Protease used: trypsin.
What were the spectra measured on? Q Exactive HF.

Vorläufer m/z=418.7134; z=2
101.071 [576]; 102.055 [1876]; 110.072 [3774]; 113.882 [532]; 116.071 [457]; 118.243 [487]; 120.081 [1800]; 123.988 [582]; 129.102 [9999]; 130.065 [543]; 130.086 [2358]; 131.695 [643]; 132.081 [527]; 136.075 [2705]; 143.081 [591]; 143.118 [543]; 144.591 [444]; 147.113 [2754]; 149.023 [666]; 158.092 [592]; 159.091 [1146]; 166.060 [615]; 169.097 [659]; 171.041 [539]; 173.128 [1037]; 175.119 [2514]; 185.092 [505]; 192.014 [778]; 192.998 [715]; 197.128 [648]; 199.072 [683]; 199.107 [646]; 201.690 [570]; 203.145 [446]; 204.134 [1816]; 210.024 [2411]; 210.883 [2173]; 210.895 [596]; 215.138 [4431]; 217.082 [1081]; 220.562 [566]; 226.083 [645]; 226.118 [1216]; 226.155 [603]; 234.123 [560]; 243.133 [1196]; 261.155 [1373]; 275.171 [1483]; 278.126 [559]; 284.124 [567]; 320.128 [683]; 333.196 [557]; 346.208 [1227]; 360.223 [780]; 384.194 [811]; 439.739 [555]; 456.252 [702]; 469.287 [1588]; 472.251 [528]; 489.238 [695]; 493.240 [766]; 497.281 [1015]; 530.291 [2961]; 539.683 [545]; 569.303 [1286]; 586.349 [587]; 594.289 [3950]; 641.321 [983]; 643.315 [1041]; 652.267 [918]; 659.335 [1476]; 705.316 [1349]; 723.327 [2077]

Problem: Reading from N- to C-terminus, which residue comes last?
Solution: K (lysine).

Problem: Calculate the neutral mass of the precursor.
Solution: 835.412 Da = 2 × (m/z − 1.00728).

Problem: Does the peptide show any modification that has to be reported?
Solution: Yes; oxidation on M4.

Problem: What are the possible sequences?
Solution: LETM[+15.9949]AAGK
Estimated confidence: 0.99

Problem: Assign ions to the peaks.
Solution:
ion	m/z
E immonium	102.055
y1-H2O+	129.102
y1-NH3+	130.086
y1+	147.113
y2+	204.134
a2+	215.138
b2+	243.133
y3+	275.171
int TM[+15.9949]A	320.128
y4+	346.208
y5+	493.240
y6-CH4SO+	530.291
y6+	594.289
y7-CH4SO+	659.335
y7-H2O+	705.316
y7+	723.327

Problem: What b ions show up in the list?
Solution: b2.

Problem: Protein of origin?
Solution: Adenylyl cyclase-associated protein (LOC116292297, A0A6P8HGA7, Actinia tenebrosa), residues 19 to 26.